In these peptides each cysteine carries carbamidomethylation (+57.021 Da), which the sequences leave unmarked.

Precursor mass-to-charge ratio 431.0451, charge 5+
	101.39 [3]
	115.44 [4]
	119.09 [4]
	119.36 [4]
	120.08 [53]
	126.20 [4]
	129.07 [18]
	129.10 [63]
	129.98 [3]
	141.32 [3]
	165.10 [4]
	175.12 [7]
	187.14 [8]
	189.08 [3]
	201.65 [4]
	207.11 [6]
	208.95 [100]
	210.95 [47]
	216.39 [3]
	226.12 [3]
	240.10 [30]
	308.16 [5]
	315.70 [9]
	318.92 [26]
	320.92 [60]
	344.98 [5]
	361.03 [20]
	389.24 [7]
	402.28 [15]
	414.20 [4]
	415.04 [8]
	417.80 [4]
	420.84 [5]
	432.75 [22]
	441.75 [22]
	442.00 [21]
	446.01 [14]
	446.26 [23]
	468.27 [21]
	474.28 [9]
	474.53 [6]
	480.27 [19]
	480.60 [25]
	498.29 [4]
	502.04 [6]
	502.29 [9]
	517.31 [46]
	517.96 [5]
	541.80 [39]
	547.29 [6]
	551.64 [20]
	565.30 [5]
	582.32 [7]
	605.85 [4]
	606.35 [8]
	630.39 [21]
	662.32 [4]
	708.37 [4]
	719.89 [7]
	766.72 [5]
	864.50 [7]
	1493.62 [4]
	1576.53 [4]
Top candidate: EQIKTLNNKFASFIDKVR
Confidence: 99%
Other contenders: none found
Modifications: none
Calculated monoisotopic mass: 2150.1848 Da
Error: +2.0 ppm
Share of listed intensity explained: 39%
Neutral mass: 2150.189 Da
Fragment assignments:
m/z 120.08: Imm-F
m/z 175.12: y1
m/z 201.65: y3++
m/z 240.10: b2-H2O
m/z 315.70: y5++
m/z 389.24: y6++
m/z 402.28: y3
m/z 432.75: y7++
m/z 468.27: y8++
m/z 480.27: y12+++
m/z 480.60: y12+++ isotope
m/z 517.31: y4
m/z 517.96: y13+++
m/z 541.80: y9++
m/z 551.64: y14+++
m/z 582.32: b5-H2O
m/z 605.85: y10++
m/z 630.39: y5
m/z 719.89: y12++
m/z 864.50: y7

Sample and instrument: In terms of species, the sample is from Homo sapiens. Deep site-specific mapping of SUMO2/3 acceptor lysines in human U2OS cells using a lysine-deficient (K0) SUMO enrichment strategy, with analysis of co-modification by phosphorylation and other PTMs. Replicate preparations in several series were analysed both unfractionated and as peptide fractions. Protease used: trypsin. Note that fragmentation was by HCD.